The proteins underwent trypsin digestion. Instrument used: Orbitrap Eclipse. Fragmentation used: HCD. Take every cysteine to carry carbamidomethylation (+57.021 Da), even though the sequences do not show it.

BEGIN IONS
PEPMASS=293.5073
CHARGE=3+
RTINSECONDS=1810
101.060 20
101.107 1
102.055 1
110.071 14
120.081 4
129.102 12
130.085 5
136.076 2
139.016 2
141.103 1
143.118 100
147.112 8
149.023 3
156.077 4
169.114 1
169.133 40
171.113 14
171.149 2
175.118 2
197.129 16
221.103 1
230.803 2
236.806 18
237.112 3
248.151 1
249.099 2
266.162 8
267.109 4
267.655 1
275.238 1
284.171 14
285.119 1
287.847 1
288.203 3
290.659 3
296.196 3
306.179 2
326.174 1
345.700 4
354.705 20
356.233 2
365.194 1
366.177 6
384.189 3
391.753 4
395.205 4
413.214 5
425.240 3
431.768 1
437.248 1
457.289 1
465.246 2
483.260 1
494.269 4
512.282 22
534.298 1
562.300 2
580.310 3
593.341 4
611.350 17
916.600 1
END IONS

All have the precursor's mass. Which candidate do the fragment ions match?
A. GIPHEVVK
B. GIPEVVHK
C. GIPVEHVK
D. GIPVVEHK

D
How many b and y ions match? 5 for A, 6 for B, 6 for C and 8 for D.

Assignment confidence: 0.99
Annotation:
147.112,y1 +K
284.171,y2 +H
413.214,y3 +E
512.282,y4 +V
611.350,y5 +V
306.179,y5^2+
354.705,y6^2+ +P
236.806,y6^3+
171.113,b2 +GI
129.102,y1-H2O
130.085,y1-NH3
266.162,y2-H2O
395.205,y3-H2O
494.269,y4-H2O
593.341,y5-H2O
345.700,y6-H2O^2+
143.118,a2
169.133,PV-CO internal
197.129,PV internal
249.099,EH-H2O internal
267.109,EH internal
296.196,PVV internal
366.177,VEH internal
425.240,PVVE internal
465.246,VVEH internal
562.300,PVVEH internal
101.107,immonium K
102.055,immonium E
110.071,immonium H